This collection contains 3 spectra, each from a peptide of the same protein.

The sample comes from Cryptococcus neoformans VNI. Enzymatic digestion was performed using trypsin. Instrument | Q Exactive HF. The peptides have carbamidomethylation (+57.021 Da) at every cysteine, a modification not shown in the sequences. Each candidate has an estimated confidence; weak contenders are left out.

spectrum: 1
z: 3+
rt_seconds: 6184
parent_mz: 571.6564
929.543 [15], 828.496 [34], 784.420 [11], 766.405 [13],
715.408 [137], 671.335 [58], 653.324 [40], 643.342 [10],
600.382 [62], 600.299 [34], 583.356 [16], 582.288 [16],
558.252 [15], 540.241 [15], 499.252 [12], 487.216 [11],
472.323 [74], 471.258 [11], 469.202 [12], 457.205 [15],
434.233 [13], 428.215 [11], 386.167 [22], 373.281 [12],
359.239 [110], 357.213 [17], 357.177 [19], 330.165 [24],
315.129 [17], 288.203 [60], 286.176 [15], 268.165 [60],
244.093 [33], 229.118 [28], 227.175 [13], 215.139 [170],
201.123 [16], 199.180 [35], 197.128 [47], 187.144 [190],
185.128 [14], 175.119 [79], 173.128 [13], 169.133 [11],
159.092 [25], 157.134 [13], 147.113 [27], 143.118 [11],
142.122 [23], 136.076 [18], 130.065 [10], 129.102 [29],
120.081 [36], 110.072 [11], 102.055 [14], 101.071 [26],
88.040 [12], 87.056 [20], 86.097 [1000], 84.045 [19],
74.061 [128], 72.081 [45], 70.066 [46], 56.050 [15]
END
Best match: ITAAGGEALTLDQLALR (99%)
Fragment ions: Imm-L/I = 86.097 | a2 = 187.144 | b2 = 215.139 | y6 = 715.408 | Imm-T = 74.061 | y3 = 359.239 | y1 = 175.119 | y4 = 472.323 | y5 = 600.382 | b3-H2O = 268.165 | y2 = 288.203 | b8 = 671.335 | b2-H2O = 197.128 | b8-H2O = 653.324 | b7 = 600.299 | y7 = 828.496 | DQ internal = 244.093 | LD internal = 229.118 | Imm-Q = 101.071 | TLD internal = 330.165 | Imm-E-H2O = 84.045 | LDQ internal = 357.177 | AGGE internal = 315.129 | b4 = 357.213 | y5-NH3 = 583.356 | LD-CO internal = 201.123 | b7-H2O = 582.288 | b3 = 286.176 | y8 = 929.543 | AL internal = 185.128 | Imm-E = 102.055 | b9-H2O = 766.405 | AL-CO internal = 157.134 | Imm-D = 88.040 | b6 = 471.258 | b9 = 784.420 | DQLA internal = 428.215 | a8 = 643.342

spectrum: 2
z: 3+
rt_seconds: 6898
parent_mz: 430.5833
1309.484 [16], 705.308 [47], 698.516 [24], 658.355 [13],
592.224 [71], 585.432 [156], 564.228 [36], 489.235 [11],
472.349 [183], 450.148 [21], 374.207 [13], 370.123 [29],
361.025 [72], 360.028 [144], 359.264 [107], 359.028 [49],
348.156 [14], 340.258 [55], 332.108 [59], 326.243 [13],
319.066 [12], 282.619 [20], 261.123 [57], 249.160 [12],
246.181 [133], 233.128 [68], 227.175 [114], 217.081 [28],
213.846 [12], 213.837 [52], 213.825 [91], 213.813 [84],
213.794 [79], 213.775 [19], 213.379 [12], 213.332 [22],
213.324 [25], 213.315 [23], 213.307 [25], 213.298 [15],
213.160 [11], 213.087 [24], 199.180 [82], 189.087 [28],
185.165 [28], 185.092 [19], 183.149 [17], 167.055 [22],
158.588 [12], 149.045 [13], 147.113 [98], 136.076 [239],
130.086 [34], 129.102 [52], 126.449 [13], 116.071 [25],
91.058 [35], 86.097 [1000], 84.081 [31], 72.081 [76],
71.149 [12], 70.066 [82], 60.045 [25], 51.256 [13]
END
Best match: SEDPYLLLLVK (99%)
Fragment ions: Imm-L/I = 86.097 | Imm-Y = 136.076 | y4 = 472.349 | y5 = 585.432 | y2 = 246.181 | LL internal = 227.175 | y3 = 359.264 | y1 = 147.113 | LL-CO internal = 199.180 | Imm-P = 70.066 | Imm-V = 72.081 | b5 = 592.224 | PY-CO internal = 233.128 | b3 = 332.108 | PY internal = 261.123 | LLL internal = 340.258 | y1-H2O = 129.102 | b6 = 705.308 | a5 = 564.228 | y1-NH3 = 130.086 | Imm-K-NH3 = 84.081 | a2 = 189.087 | b2 = 217.081 | LV-CO internal = 185.165 | a1 = 60.045 | DP internal = 213.087 | y6 = 698.516 | DP-CO internal = 185.092 | LLV internal = 326.243 | PYL internal = 374.207 | DPYL internal = 489.235 | LV internal = 213.160

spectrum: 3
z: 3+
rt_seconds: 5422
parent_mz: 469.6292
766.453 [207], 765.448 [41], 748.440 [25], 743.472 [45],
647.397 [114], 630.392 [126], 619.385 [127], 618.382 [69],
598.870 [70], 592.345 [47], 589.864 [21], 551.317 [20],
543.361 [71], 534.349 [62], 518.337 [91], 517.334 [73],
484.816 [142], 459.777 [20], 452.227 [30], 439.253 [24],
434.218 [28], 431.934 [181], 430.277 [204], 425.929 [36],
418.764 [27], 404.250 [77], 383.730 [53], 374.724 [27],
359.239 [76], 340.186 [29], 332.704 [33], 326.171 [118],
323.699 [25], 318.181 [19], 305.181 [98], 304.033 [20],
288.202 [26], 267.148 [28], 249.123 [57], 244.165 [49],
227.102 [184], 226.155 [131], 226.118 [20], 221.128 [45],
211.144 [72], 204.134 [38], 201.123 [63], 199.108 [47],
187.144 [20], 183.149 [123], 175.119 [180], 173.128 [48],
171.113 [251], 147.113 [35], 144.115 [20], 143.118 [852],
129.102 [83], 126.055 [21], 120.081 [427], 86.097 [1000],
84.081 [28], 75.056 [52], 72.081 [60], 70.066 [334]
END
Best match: LPEVPKLSIAALR (99%)
Fragment ions: Imm-L/I = 86.097 | Imm-P = 70.066 | y4 = 430.277 | PE internal = 227.102 | y12^3 = 431.934 | y1 = 175.119 | y9^2 = 484.816 | PK internal = 226.155 | y6 = 630.392 | a2 = 183.149 | PEV internal = 326.171 | y12^2 = 647.397 | y3 = 359.239 | b2 = 211.144 | y5 = 543.361 | y11^2 = 598.870 | LS internal = 201.123 | y10^2 = 534.349 | Imm-V = 72.081 | LS-CO internal = 173.128 | PE-CO internal = 199.108 | y7 = 743.472 | b6^2 = 332.704 | b3 = 340.186 | Imm-K-NH3 = 84.081 | y2 = 288.202 | b6-H2O^2 = 323.699 | b4 = 439.253 | y11-H2O^2 = 589.864 | PEVPK internal = 551.317
Probable second peptide in the scan: GIFTLVTGK (2+, m/z 468.28): y1 = 147.113 | b2 = 171.113 | y2 = 204.134 | y3 = 305.181 | b3 = 318.181 | y4 = 404.250 | y5 = 517.334 | y6 = 618.382 | y7 = 765.448

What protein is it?
Large subunit ribosomal protein L18-A (CNAG_01224, J9VT96).

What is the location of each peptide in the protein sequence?
SEDPYLLLLVK (20-30), LPEVPKLSIAALR (93-105), ITAAGGEALTLDQLALR (114-130).

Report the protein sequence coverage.
The covered part amounts to 41 of 190 residues (22%).